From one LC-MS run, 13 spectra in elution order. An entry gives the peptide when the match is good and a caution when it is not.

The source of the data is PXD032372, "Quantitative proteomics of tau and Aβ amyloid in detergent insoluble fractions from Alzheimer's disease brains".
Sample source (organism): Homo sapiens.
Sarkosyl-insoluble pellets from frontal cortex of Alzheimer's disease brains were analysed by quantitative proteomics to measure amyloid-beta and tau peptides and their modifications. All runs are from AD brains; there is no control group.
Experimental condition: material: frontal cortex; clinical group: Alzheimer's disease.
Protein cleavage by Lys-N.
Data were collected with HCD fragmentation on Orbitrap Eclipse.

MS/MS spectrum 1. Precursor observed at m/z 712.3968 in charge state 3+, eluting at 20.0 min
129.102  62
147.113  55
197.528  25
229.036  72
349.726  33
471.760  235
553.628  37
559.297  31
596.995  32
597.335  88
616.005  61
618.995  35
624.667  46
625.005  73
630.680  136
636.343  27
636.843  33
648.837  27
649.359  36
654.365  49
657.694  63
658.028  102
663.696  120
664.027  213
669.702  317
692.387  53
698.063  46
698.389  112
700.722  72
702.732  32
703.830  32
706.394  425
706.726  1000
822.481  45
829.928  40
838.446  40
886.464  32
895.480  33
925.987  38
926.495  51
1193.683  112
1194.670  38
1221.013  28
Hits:
  KRAVSREDSQRPGAHLTVK | probable, 90%
Error: -1.6 ppm
Explained intensity: 61%
Backbone bonds with an ion: 7 of 18
Annotation: 706.726 parent-NH3+++, 706.394 parent-H2O+++, 669.702 y18+++, 471.760 b8++, 1193.683 y11, 597.335 y11++, 129.102 y1-H2O, 147.113 y1, 926.495 y17++ iso1, 822.481 y8, 829.928 b15-NH3++, 838.446 b15++, 925.987 y17++, 349.726 b6++, 886.464 b16-NH3++, 648.837 b11-NH3++

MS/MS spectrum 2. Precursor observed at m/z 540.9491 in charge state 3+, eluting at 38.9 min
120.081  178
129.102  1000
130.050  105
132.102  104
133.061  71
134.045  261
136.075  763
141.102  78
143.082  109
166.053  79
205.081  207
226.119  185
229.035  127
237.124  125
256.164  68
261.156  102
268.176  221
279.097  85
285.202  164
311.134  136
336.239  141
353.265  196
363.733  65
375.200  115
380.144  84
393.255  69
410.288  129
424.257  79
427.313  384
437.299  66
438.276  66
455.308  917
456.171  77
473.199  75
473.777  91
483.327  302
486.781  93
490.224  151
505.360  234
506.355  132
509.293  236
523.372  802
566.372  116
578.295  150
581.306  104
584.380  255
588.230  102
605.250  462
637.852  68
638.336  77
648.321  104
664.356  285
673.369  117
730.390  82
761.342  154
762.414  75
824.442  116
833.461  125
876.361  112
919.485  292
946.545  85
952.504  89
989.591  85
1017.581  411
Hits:
  KRSGVAYIAAPSGSAAD | probable, 90%
Error: -0.8 ppm
Explained intensity: 25%
Backbone bonds with an ion: 7 of 16
Organism: Homo sapiens
Annotation: 136.075 Y immonium, 1017.581 b10, 664.356 b14-H2O++, 134.045 y1, 509.293 b10++, 268.176 b2-NH3, 205.081 y2, 285.202 b2, 673.369 b14++, 473.777 b9++, 946.545 b9, 989.591 a10, 762.414 b7, 256.164 internal IAA

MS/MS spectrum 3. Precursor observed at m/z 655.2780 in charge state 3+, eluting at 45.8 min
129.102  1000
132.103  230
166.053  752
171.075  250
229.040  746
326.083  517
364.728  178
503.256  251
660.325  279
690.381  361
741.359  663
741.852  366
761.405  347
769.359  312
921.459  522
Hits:
  KLAEQAERYDDM[+15.9949]ATC[+57.0215]M[+15.9949] | probable, 90%
Error: +0.0 ppm
Explained intensity: 27%
Backbone bonds with an ion: 4 of 15
Organism: Homo sapiens
Annotation: 166.053 y1, 326.083 y2, 769.359 b13++, 660.325 b11++

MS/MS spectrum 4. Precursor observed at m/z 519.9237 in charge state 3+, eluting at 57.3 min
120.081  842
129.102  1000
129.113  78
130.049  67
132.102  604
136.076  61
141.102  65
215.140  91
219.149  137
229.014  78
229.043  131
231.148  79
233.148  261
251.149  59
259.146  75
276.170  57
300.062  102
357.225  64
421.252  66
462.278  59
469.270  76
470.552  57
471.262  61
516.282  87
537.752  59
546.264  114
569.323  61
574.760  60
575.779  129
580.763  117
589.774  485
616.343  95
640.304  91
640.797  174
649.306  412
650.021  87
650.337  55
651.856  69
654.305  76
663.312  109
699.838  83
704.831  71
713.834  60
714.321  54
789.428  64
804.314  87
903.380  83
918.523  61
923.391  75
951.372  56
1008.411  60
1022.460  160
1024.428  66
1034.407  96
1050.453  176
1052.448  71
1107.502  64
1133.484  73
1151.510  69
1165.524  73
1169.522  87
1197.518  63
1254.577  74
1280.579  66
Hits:
  KFVSEDDRNSFTL | secure, 99%
Error: +1.4 ppm
Explained intensity: 40%
Backbone bonds with an ion: 6 of 12
Organism: Homo sapiens
Annotation: 120.081 F immonium, 132.102 y1, 589.774 b10++, 233.148 y2, 580.763 b10-H2O++, 546.264 b9++, 663.312 b11++, 215.140 y2-H2O, 129.113 R immonium, 654.305 b11-H2O++, 259.146 b2-NH3, 1165.524 y10-H2O, 704.831 b12-H2O++, 357.225 b3-H2O, 713.834 b12++, 462.278 b4, 537.752 b9-NH3++, 276.170 b2

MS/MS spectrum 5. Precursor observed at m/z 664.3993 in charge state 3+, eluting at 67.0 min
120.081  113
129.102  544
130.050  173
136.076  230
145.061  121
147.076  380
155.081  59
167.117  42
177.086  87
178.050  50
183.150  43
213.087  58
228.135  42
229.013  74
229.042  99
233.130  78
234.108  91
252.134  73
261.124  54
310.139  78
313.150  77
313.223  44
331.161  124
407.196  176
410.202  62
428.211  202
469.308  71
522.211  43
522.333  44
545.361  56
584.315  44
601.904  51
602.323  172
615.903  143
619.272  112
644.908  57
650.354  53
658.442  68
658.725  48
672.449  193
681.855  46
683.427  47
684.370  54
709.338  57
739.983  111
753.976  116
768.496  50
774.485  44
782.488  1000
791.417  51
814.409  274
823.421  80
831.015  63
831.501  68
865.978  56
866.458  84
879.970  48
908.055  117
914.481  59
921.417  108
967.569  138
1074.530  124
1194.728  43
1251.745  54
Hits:
  KAIGVKPPRGILLYGPPGTG | probable, 90%
Error: +1.7 ppm
Explained intensity: 39%
Backbone bonds with an ion: 9 of 19
Organism: Homo sapiens
Annotation: 782.488 b15++, 136.076 Y immonium, 428.211 y5, 672.449 b13++, 615.903 b12++, 331.161 y4, 908.055 b18++, 753.976 b14++, 234.108 y3, 177.086 y2, 313.150 y4-H2O, 252.134 internal GPP, 469.308 b5, 831.015 b16++, 410.202 y5-H2O, 658.725 parent-NH3+++, 313.223 b3, 774.485 b8-NH3

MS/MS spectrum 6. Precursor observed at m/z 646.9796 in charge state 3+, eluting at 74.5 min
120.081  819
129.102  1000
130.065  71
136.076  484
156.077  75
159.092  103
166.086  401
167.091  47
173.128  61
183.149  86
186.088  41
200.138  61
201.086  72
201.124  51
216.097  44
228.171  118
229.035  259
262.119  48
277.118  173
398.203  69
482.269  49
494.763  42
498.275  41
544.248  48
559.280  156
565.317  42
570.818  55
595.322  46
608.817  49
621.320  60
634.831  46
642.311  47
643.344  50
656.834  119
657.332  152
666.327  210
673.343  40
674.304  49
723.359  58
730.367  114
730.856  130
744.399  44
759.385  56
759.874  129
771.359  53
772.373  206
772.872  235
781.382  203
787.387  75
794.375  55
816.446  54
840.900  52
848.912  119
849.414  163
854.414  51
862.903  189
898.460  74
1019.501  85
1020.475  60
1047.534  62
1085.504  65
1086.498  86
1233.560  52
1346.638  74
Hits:
  KVPDGKPENEFAFNAEF | probable, 90%
Error: +0.5 ppm
Explained intensity: 27%
Backbone bonds with an ion: 6 of 16
Organism: Homo sapiens
Annotation: 120.081 F immonium, 166.086 y1, 277.118 y2-H2O, 657.332 b12++ iso1, 656.834 b12++, 228.171 b2, 730.367 b13++, 787.387 b14++, 398.203 internal PDGK, 621.320 b11++, 167.091 y1 iso1

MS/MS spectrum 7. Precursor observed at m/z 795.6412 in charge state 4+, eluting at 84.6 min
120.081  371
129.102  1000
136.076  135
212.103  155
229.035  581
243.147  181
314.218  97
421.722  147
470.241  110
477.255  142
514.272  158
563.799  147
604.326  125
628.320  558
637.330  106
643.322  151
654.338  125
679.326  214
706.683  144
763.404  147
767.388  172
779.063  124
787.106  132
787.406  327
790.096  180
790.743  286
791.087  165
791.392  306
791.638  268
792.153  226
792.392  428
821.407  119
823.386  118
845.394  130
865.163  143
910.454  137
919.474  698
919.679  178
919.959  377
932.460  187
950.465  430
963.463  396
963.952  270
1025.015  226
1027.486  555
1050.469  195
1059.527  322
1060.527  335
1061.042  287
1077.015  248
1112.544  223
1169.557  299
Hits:
  KERNDAKNAVEEYVYDFRDRLGTVYE | uncertain, 60%
Annotation: 628.320 b11++, 1027.486 y16++, 120.081 F immonium, 1060.527 parent+++, 791.392 parent-NH3++++, 1169.557 y19++, 791.638 parent-NH3++++ iso1, 1077.015 y17++, 1112.544 y18++, 514.272 b9++, 643.322 b5, 563.799 b10++, 421.722 b7++, 136.076 Y immonium, 470.241 b8-NH3++

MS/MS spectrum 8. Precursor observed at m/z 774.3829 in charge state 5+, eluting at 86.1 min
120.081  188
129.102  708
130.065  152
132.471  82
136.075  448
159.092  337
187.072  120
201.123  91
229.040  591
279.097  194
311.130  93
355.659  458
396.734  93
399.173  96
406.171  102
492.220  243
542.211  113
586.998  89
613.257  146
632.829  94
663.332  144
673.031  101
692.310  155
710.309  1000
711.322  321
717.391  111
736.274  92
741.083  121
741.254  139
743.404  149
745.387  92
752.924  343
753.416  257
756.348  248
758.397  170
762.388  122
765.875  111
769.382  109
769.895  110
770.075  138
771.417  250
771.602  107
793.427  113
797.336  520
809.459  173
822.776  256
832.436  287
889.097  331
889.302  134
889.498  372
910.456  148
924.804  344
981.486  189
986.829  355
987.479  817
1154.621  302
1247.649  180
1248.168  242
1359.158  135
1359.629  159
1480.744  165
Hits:
  KLVLIRHGESAWNLENRFSGWYDADLSPAGHEEA | probable, 90%
Error: +0.4 ppm
Explained intensity: 40%
Backbone bonds with an ion: 11 of 33
Organism: Homo sapiens
Annotation: 710.309 y7, 797.336 y8, 355.659 y7++, 136.075 Y immonium, 986.829 b25+++, 924.804 b23+++, 752.924 b13++, 159.092 W immonium, 1154.621 b20++, 492.220 internal PAGHE, 120.081 F immonium, 1247.649 b21++, 809.459 b14++, 692.310 y7-H2O, 613.257 y6, 770.075 b20+++, 542.211 y5, 673.031 b17+++, 399.173 y8++

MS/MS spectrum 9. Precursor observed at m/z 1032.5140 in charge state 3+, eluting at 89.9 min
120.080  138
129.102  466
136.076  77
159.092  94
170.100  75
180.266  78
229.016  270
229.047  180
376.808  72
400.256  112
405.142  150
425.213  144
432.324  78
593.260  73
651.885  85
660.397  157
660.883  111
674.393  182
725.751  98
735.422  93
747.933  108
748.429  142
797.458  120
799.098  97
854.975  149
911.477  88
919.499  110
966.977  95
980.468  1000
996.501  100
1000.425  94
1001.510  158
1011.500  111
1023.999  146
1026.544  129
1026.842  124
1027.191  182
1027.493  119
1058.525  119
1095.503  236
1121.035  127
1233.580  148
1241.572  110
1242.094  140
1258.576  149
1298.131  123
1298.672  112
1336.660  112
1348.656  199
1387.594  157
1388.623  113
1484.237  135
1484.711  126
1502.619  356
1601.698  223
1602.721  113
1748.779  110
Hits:
  KSALTIQLIQNHFVDEYDPTIEDSYR | secure, 99%
Error: -1.5 ppm
Explained intensity: 51%
Backbone bonds with an ion: 13 of 25
Annotation: 980.468 y8, 1502.619 y12, 1095.503 y9, 1601.698 y13, 1348.656 y22++, 674.393 b12++, 1387.594 y11, 854.975 b15++, 1258.576 y10, 425.213 y3, 748.429 b13++ iso1, 120.080 F immonium, 1484.237 y25++, 1026.842 parent-NH3+++, 1298.131 y21++, 797.458 b14++, 1058.525 b18++, 400.256 b4, 1241.572 y20++, 919.499 b16++, 1748.779 y14, 747.933 b13++, 1000.425 y16++, 136.076 Y immonium

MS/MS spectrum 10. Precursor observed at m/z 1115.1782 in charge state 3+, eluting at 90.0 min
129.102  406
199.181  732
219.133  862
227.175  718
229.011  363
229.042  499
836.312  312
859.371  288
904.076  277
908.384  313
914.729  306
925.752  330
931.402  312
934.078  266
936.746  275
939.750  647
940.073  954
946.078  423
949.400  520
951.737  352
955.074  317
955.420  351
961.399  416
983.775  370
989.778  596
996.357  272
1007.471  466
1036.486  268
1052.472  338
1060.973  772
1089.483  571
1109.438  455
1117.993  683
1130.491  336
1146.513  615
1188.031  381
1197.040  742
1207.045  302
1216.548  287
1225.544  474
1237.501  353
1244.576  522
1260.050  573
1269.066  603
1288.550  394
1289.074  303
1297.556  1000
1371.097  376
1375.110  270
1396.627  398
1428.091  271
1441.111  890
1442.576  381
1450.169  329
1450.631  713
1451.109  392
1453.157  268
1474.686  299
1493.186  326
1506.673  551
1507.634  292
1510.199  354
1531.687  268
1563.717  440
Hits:
  KESESC[+57.0215]DC[+57.0215]LQGFQLTHSLGGGTGSGM[+15.9949]GTLLIS | probable, 90%
Error: -1.2 ppm
Explained intensity: 46%
Backbone bonds with an ion: 15 of 31
Annotation: 1297.556 b25++, 1441.111 b28-H2O++, 219.133 y2, 1060.973 b18++, 1197.040 b22++, 199.181 internal LL-CO, 227.175 internal LL, 1117.993 b20++, 1146.513 b21++, 1269.066 b24++, 1260.050 b24-H2O++, 1089.483 b19++, 1506.673 b29++, 1225.544 b23++, 1109.438 b9, 1288.550 b25-H2O++, 1188.031 b22-H2O++, 1371.097 b26++, 1237.501 b10, 1052.472 b18-NH3++, 836.312 b7, 1289.074 b25-NH3++, 1216.548 b23-H2O++, 996.357 b8

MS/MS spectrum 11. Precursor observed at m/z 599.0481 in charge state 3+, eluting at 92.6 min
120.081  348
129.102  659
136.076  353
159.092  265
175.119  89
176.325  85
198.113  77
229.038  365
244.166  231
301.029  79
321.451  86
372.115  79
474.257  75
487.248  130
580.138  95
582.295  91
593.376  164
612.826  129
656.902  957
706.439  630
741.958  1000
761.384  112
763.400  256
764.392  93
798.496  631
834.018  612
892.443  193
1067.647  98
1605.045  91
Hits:
  KALAVGGLGSIIRVLTAR | probable, 90%
Error: +1.2 ppm
Explained intensity: 51%
Backbone bonds with an ion: 6 of 17
Organism: Homo sapiens
Annotation: 741.958 y15++, 656.902 y13++, 798.496 y16++, 706.439 y14++, 834.018 y17++, 593.376 parent-NH3+++, 175.119 y1

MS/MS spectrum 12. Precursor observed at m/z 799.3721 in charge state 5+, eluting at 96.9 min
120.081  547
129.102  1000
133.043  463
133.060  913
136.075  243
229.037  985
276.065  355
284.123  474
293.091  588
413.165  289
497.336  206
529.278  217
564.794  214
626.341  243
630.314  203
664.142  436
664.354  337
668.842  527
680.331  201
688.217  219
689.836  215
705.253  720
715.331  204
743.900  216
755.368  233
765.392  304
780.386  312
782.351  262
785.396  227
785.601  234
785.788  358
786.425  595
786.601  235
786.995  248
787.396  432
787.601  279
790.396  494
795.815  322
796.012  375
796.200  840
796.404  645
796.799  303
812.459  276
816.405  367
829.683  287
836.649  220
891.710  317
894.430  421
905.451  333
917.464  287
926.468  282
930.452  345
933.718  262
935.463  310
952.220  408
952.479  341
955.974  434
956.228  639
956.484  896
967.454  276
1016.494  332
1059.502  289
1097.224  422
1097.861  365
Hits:
  KERVEAVNMAEGIIHDTETKM[+15.9949]EEFKDQLPADEC[+57.0215]N | uncertain, 55%
Annotation: 133.060 y1, 705.253 y6, 293.091 y2, 120.081 F immonium, 133.043 C(cam) immonium, 276.065 y2-NH3, 1016.494 b26+++, 935.463 b24+++, 812.459 b7, 688.217 y6-NH3, 529.278 b9++, 564.794 b10++

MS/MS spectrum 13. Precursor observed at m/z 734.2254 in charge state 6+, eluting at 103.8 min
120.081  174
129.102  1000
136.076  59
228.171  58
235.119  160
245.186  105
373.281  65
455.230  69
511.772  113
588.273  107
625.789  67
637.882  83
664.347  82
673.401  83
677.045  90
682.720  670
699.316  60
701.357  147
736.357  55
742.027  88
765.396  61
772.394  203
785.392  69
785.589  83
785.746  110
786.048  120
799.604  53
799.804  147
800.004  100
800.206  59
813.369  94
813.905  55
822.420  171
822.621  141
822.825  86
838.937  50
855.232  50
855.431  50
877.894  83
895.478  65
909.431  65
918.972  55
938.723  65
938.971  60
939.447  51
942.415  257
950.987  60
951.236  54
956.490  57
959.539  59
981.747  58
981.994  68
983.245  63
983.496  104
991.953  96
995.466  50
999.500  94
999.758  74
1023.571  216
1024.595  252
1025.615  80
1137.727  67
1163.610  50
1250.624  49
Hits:
  KKLNQALLDLHALGSARTDPHLC[+57.0215]DFLETHFLDEEVKLI | uncertain, 60%
Annotation: 129.102 b2++, 682.720 b19+++, 1023.571 b19++, 120.081 F immonium, 245.186 y2, 673.401 b12++, 637.882 b11++, 373.281 y3